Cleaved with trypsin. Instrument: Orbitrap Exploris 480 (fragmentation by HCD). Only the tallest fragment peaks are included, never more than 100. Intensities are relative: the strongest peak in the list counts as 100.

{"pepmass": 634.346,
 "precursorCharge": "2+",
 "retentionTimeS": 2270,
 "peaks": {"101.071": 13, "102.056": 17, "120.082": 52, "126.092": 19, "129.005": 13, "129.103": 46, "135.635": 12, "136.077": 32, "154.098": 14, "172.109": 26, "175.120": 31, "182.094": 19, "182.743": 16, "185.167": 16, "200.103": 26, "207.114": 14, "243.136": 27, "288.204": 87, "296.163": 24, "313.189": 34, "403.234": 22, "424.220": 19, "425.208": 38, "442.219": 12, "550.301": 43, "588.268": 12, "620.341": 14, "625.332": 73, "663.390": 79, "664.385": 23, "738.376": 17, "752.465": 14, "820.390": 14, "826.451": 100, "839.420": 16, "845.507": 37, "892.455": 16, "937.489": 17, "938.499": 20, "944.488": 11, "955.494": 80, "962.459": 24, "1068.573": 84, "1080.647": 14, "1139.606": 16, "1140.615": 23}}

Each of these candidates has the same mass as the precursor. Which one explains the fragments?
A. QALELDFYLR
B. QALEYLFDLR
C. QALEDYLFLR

The peptide is QALEYLFDLR (B).

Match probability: 90%
Explained peaks: 826.45 y6 | 288.20 y2 | 1068.57 y8 | 955.49 y7 | 663.39 y5 | 625.33 p-H2O(2+) | 120.08 imm. F | 550.30 y4 | 425.21 b4-NH3 | 313.19 b3 | 136.08 imm. Y | 175.12 y1 | 243.14 internal LE | 200.10 b2 | 172.11 a2 | 296.16 b3-NH3 | 962.46 b8-H2O | 1140.62 y9 iso1 | 403.23 y3 | 938.50 y7-H2O iso1 | 424.22 b4-H2O | 182.09 b2-H2O | 937.49 y7-H2O | 102.06 imm. E | 1139.61 y9 | 101.07 a1 | 588.27 b5-NH3